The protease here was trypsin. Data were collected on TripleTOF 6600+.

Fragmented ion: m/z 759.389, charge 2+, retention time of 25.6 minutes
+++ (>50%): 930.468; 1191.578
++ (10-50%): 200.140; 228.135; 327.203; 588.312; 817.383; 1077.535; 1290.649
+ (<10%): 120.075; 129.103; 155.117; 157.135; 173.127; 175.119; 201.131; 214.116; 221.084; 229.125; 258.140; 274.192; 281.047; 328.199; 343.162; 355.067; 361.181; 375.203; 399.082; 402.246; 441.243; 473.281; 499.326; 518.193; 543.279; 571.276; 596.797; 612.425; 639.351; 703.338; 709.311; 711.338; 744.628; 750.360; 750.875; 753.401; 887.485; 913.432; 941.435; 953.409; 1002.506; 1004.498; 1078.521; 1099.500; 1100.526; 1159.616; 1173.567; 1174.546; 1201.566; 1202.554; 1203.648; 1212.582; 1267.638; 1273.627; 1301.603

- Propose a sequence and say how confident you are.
  NLVNFINDDAQVR - high

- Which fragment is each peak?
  {"y1": 175.12, "a2": 200.14, "b2": 228.14, "y2": 274.19, "b3": 327.20, "y6-H2O++": 343.16, "internal NFI": 375.20, "y3": 402.25, "b4": 441.24, "y4": 473.28, "b5": 588.31, "y6": 703.34, "p-NH3++": 750.88, "y7": 817.38, "b8-NH3": 913.43, "b8": 930.47, "y9": 1077.54, "b10-NH3": 1099.50, "y10-H2O": 1173.57, "y10-NH3": 1174.55, "y10": 1191.58, "y11-NH3": 1273.63, "y11": 1290.65}

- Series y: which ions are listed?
  y1, y2, y3, y4, y6, y7, y9, y10 and y11.